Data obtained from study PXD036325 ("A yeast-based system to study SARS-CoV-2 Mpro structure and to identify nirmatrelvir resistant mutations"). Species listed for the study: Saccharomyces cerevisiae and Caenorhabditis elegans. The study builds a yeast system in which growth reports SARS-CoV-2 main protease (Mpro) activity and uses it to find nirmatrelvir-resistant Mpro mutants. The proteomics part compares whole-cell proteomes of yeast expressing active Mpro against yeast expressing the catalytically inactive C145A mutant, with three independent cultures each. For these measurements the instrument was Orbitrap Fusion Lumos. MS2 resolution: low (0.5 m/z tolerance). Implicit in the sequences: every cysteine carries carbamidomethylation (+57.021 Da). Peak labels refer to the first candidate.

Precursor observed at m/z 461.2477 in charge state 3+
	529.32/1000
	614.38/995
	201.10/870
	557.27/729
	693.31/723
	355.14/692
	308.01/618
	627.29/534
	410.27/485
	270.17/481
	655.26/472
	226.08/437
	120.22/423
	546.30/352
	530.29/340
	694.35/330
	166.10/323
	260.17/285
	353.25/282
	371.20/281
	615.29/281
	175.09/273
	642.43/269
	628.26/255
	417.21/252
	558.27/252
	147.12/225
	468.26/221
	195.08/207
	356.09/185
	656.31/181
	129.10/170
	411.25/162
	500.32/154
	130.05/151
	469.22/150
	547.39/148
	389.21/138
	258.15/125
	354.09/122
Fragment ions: y5 614.38, y5^2 308.01, b4-98 410.27, b2 270.17, b5 655.26, b3^2 226.08, F immonium 120.22, y2 260.17, b3-98 353.25, y3-18 371.20, y5 iso1 615.29, y1 147.12, y3^2 195.08, b5 iso1 656.31, a1 or y1-18 129.10, b4-98 iso1 411.25, y4-17 500.32, y3 389.21
Likeliest peptide: RLT[Phospho]GFLPQEIK [99%]
Modified residues: phosphorylation on T3
Elemental formula: C60H101N16O19P
Precursor error: +3.3 ppm
Cleavages seen: 7 of 10